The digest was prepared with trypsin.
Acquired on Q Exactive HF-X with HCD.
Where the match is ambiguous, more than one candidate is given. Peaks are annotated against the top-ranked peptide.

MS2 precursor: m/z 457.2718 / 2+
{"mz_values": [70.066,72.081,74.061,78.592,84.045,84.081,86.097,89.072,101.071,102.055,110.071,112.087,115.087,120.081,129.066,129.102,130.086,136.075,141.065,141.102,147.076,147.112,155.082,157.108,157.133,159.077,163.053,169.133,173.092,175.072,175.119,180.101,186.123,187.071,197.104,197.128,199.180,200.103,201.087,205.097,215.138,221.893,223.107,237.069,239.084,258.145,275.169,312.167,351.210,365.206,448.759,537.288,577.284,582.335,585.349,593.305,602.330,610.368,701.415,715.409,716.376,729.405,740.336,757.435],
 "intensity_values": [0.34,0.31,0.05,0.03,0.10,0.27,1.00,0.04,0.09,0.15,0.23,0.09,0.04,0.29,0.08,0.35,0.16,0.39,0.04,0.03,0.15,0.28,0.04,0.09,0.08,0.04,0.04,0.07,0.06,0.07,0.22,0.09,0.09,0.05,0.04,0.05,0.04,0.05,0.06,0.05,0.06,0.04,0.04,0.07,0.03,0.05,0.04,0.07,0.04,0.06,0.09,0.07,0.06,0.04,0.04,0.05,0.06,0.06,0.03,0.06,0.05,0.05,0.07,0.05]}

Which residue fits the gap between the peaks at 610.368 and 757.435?
The spacing comes out at 147.067. That corresponds to phenylalanine (F), residue mass 147.068.

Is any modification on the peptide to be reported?
Nope.

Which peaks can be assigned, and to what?
y1 = 175.119, y6 = 610.368, y7 = 757.435, b5 = 585.349, y1-H2O = 157.108, y3-NH3 = 312.167, precursor-NH3++ = 448.759, imm. P = 70.066, imm. L/I = 86.097, imm. R-NH3 = 112.087, imm. F = 120.081

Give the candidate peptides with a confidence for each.
RFPLAPGR [98%]

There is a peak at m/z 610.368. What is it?
mz=610.368; ion=y6; description=the last 6 residues (PLAPGR), charge 1+

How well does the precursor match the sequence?
Error -0.4 ppm vs. calculated m/z 457.2720.

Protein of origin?
2-(3-amino-3-carboxypropyl)histidine synthase subunit 2 (DPH2, Q9BQC3), residues 202 to 209.

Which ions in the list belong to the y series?
y1, y6 and y7.